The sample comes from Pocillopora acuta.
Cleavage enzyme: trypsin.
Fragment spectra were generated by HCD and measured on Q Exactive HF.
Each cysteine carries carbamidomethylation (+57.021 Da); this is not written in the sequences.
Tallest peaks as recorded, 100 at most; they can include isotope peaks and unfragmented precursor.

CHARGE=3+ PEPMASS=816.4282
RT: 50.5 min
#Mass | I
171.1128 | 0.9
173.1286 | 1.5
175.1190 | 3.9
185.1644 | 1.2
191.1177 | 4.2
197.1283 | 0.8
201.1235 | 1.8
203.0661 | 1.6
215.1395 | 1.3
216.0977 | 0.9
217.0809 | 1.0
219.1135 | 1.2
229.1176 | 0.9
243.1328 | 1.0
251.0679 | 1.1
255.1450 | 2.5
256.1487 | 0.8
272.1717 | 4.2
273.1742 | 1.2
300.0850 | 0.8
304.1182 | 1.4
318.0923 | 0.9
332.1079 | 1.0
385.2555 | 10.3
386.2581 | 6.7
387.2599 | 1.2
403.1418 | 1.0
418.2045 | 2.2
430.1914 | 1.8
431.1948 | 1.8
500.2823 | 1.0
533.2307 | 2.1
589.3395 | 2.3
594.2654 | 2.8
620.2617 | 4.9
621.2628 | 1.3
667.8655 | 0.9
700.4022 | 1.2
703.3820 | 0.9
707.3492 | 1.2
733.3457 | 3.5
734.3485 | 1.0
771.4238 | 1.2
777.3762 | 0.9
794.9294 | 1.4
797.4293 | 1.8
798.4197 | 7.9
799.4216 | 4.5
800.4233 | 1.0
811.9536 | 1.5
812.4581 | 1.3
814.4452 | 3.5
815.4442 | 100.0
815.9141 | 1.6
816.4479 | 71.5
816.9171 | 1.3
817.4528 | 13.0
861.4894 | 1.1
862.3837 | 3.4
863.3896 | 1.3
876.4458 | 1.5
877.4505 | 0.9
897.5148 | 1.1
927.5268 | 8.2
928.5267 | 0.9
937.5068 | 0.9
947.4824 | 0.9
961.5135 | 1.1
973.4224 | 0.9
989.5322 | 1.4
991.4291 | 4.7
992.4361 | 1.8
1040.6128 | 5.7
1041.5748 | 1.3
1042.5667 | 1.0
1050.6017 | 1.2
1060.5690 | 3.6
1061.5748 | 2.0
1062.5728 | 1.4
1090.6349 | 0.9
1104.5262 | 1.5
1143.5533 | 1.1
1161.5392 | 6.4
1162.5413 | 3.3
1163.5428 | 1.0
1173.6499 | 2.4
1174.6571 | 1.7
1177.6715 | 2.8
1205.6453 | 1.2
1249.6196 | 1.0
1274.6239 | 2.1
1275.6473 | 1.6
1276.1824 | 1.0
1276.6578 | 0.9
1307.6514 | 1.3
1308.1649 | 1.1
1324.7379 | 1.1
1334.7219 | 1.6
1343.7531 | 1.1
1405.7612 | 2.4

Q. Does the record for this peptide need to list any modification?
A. The answer is no.

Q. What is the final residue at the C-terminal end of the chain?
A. Arginine, written R.

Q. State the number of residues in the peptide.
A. Length: 21 residues.

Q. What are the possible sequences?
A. YKELQDVIAILGLEELSDQDR [almost certain, 99%]

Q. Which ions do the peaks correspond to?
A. y1 (175.1190); y3 (418.2045); y4 (533.2307); y5 (620.2617); y6 (733.3457); y7 (862.3837); y8 (991.4291); y9 (1104.5262); y10 (1161.5392); y11 (1274.6239); b6 (777.3762); b7 (876.4458); b8 (989.5322); b9 (1060.5690); b10 (1173.6499); b12 (1343.7531); y8-H2O (973.4224); y5 iso1 (621.2628); y6 iso1 (734.3485); y7 iso1 (863.3896); b7 iso1 (877.4505); y8 iso1 (992.4361); b9 iso1 (1061.5748); b9 iso2 (1062.5728); y10 iso1 (1162.5413); y10 iso2 (1163.5428); b10 iso1 (1174.6571)

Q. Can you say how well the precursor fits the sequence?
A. The expected m/z is 816.4270, making the error +1.5 ppm.

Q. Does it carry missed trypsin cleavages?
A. Missed cleavage count: 1; located after K2.

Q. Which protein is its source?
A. ATP synthase subunit beta (pdam_00025797, A0A3M6T4N5, Pocillopora damicornis), residues 591 to 611.